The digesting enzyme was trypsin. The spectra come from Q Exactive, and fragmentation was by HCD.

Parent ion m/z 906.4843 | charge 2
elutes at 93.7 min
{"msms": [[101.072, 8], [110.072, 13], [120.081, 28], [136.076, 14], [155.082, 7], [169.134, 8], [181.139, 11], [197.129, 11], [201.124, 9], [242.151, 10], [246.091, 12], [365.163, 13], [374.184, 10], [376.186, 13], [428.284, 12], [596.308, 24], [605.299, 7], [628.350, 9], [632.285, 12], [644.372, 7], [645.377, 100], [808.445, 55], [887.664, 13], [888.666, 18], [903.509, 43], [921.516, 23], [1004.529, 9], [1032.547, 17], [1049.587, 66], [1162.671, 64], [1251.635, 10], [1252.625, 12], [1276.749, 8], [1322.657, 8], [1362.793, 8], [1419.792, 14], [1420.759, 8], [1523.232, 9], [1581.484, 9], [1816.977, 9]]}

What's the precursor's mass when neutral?
First m/z − 1.00728, then × 2: 1810.954 Da.

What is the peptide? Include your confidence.
MGGFGSIIQLYPGGGPVR[Label:13C(6)]
Confidence: firm, 99%

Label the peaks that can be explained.
181.139 = y1, 645.377 = y7, 808.445 = y8, 921.516 = y9, 1049.587 = y10, 1162.671 = y11, 1362.793 = y13, 1419.792 = y14, 246.091 = b3, 1004.529 = b10, 628.350 = y7-NH3, 1032.547 = y10-NH3, 632.285 = b7-H2O, 155.082 = internal PG, 169.134 = internal PV-CO, 197.129 = internal PV, 201.124 = internal SI, 242.151 = internal IQ, 101.072 = Q immonium, 120.081 = F immonium, 136.076 = Y immonium

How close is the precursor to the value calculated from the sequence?
The error is +2.5 ppm relative to the theoretical m/z of 906.4821.

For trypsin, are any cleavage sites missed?
It has none.

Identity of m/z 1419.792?
The peak at m/z 1419.792 is the ion y14, which here means the last 14 residues (GSIIQLYPGGGPVR), charge 1+.